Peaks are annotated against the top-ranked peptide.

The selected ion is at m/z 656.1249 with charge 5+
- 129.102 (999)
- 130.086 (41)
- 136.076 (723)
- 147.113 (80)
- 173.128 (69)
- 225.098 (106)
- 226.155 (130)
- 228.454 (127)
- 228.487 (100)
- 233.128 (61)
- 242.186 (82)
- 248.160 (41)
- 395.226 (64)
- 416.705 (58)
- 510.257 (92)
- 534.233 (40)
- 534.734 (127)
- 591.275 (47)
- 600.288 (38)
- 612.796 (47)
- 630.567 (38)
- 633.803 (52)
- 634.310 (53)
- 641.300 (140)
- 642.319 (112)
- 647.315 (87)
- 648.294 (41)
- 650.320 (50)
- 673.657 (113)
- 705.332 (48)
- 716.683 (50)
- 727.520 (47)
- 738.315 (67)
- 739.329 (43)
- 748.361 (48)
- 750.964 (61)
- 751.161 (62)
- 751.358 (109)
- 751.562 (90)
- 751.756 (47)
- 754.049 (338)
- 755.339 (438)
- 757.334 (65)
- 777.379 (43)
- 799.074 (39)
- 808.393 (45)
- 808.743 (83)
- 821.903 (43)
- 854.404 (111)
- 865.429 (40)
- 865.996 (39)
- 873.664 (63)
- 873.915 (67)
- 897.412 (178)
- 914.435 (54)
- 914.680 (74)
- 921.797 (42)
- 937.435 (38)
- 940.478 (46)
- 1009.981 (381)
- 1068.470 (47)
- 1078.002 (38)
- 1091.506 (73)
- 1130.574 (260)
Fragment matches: y1 +K = 147.113, y2 +T = 248.160, y3 +F = 395.226, y4 +D = 510.257, y5 +M = 641.300, y6 +N = 755.339, y7 +V = 854.404, y24(3+) = 937.435, b2 +IK = 242.186, b20(2+) = 1130.574, b20(3+) = 754.049, b21(3+) +Y = 808.393, y1-H2O = 129.102, y1-NH3 = 130.086, y6-NH3 = 738.315, imm Y = 136.076
Shortlist:
1. IKPKPQKPTHEQREADSSSDYVNMDFTK | fairly high, 90%
Modified residues: none | Molecular formula: C141H222N40O48S | Calculated mass: 3275.5881 Da | Error: +0.0 ppm | Intensity explained: 50% | Protein match: Insulin receptor substrate 4 (IRS4, O14654) | Position in protein: 901-928 | Observed mass: 3275.588 Da

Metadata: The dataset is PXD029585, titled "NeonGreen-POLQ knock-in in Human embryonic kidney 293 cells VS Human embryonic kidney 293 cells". The sample was sourced from Homo sapiens. Conditions of this sample: strain: HEK-293T; material: nuclear extract; extract: mNeonGreen-Trap immunoprecipitation. Enzymatic digestion was performed using trypsin. The measurements used Orbitrap Exploris 480 as the mass spectrometer and HCD for fragmentation.